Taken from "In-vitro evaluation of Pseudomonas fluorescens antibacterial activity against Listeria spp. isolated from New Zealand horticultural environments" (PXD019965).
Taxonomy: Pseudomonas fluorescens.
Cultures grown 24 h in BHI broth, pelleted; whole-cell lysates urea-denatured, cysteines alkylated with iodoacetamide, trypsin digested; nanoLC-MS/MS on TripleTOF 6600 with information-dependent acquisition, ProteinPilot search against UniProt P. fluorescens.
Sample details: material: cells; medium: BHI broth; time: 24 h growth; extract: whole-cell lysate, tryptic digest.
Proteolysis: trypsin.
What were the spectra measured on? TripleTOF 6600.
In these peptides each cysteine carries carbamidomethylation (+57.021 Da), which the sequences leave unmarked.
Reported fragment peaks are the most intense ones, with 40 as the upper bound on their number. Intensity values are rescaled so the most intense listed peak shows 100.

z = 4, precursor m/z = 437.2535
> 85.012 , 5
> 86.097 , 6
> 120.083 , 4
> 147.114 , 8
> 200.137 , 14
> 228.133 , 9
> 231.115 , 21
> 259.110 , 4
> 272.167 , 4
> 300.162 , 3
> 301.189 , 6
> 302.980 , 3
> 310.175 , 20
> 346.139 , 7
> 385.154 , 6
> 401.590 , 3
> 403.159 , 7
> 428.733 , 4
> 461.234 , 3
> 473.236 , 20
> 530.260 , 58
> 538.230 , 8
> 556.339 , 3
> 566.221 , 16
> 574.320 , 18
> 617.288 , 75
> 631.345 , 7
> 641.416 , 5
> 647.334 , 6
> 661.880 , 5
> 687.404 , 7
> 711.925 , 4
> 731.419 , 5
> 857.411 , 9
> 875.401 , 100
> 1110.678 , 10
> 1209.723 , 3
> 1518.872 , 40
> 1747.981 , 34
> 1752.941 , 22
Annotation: y1+ +K at 147.114 | y3+ +PG at 301.189 | y13++ at 661.880 | y15+ +PV at 1518.872 | b2+ +NI at 228.133 | a2+ at 200.137 | imm. L/I at 86.097
Putative peptide: NIPVGSTVHGIELKPGK 90%
Modified residues: none
Chemical formula: C78H132N22O23
Calculated monoisotopic mass: 1744.9836 Da
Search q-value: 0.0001
Protein's organism: Pseudomonas fluorescens
Order not fixed by the main ion series: N1-I2, P3-V4, G5-K14, P15-G16